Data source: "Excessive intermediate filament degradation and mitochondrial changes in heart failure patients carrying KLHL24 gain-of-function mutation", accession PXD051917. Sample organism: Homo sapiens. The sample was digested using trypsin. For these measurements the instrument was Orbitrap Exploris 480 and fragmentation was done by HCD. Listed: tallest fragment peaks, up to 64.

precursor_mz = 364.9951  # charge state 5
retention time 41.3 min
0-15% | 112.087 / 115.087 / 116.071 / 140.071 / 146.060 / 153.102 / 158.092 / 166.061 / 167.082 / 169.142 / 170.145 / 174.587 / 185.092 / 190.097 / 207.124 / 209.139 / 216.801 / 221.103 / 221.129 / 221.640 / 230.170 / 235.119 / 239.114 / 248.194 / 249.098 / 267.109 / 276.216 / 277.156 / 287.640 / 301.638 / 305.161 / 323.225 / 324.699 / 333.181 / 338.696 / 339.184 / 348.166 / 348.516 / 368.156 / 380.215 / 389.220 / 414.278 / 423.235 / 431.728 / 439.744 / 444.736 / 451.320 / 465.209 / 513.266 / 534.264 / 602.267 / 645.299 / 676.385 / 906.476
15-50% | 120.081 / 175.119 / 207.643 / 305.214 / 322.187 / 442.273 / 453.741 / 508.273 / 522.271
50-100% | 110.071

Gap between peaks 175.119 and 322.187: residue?
Observed 147.068, residue mass 147.068, matched to phenylalanine (F).

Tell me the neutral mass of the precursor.
The value is 1819.939 Da, the product of (m/z − 1.00728) and 5.

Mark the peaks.
110.071,imm. H
112.087,imm. R-NH3
120.081,imm. F
158.092,y1-NH3
175.119,y1
207.124,int. PH-CO
221.103,int. HT-H2O
221.640,b1 2+
235.119,int. PH
239.114,int. HT
249.098,int. EH-H2O
267.109,int. EH
305.161,y2-NH3
305.214,tag ion
322.187,y2
338.696,b3 2+
348.516,b6 3+
368.156,int. HTE
380.215,b4-H2O 2+
389.220,b4 2+
414.278,a1
423.235,y3
442.273,b1
444.736,b5-H2O 2+
453.741,b5 2+
465.209,int. PHTE
513.266,b6-H2O 2+
522.271,b6 2+
534.264,y4-NH3
602.267,int. PHTEH
676.385,b3
906.476,b5

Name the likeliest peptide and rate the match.
[TMTpro]-HPHTEHVQQTFR
Posterior probability: 99%

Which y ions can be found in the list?
y1, y2 and y3.

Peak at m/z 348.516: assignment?
The signal at m/z 348.516 is annotated b6 3+: the first 6 residues (HPHTEH), charge 3+.

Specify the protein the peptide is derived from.
Heat shock protein beta-7 (HSPB7, Q9UBY9), residues 154 to 165.